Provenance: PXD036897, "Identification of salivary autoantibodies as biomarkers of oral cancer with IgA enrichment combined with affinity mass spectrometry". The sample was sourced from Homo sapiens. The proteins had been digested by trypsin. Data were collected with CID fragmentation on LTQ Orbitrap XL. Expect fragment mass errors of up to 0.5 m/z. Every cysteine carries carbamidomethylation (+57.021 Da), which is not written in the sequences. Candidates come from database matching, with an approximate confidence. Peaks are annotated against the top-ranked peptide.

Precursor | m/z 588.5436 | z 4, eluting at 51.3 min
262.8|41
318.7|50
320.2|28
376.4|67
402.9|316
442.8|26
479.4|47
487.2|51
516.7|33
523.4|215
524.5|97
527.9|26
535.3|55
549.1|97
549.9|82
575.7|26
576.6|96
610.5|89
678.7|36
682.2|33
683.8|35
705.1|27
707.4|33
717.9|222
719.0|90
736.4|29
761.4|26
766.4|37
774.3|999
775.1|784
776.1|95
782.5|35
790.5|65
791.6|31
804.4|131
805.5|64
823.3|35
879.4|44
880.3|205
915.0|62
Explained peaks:
- 376.4: y_3 +TQK
- 523.4: y_4 +F
- 707.4: y_6 +LA
- 804.4: y_7 +P
- 402.9: y_7++
- 717.9: b_13++
- 774.3: b_14++ +L
- 879.4: b_16++ +PL
- 915.0: b_17++ +A
- 610.5: b_17+++
- 549.1: b_15+++ or b_10++
- 524.5: y_4 isotope
- 805.5: y_7 isotope
Match: KGETFSCMVGHEALPLAFTQK [leaning, 75%] / KGDTFSCMVGHE(me)ALPLAFTQK [doubtful, 10%] / none of these [doubtful, 15%]
The evidence is split between these peptides.
Precursor neutral mass: 2350.145 Da